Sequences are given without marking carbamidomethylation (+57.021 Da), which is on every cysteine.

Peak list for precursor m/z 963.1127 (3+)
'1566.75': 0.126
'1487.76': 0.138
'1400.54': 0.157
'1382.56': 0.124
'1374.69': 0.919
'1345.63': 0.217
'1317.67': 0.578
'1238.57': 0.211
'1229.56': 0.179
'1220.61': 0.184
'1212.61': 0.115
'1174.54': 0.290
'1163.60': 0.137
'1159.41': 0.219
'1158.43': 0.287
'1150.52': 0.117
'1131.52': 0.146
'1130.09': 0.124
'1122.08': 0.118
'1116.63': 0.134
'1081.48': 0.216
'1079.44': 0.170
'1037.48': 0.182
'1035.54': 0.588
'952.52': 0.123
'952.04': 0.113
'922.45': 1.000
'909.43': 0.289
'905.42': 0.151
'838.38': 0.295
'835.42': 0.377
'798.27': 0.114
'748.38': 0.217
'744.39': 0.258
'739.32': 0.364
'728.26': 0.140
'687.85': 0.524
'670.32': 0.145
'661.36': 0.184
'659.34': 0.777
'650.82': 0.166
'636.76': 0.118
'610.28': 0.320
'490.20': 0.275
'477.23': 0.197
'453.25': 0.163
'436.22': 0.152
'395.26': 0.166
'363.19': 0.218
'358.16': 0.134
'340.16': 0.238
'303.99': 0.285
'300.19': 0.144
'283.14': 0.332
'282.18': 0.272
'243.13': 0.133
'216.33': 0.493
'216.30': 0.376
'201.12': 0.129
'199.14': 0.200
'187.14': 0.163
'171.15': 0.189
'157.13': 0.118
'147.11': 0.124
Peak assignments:
y1 +K	147.11
y3 +SE	363.19
y4 +N	477.23
y6 +AL	661.36
y7 +S	748.38
y8 +S	835.42
y9 +S	922.45
y10 +L	1035.54
y11 +Q	1163.60
y12 +G	1220.61
y13 +P	1317.67
y13^2	659.34
y14 +G	1374.69
y14^2	687.85
y15 +I	1487.76
y15^2	744.39
b6	728.26
b10	1158.43
b12 +LE	1400.54
y9-NH3	905.42
y13-NH3^2	650.82
b7-NH3	798.27
SL internal	201.12
LE internal	243.13
PGQ internal	283.14
GPGQ internal	340.16
DLE internal	358.16
Call: M[Oxidation]SENSYSLDDLEIGPGQLSSSALNSEK [99%]
Molecular formula: C119H191N31O50S
Calculated mass: 2886.3077 Da
Precursor error: +3.0 ppm
Explained intensity: 53%
Bonds covered: 15 of 26
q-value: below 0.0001
Source protein: LIM domain and actin binding 1 (LIMA1, A0A3Q1MSV9)
Protein positions: 224-250
Protein's organism: Bos taurus
Order taken from the database: M1-Y6, S7-D10, L11-E12, A22-L23, S25-E26
Likely interfering peptide: CTLDPDTFEPTDNLTEQAVEFCQR (3+, m/z 962.76): b4 490.20, y4 610.28, y5 739.32, y7 909.43, y8 1037.48

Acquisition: Biological source: Bos taurus. The sample: material: testes parenchyma. Digest: trypsin. MS/MS on Q Exactive, fragmentation by HCD.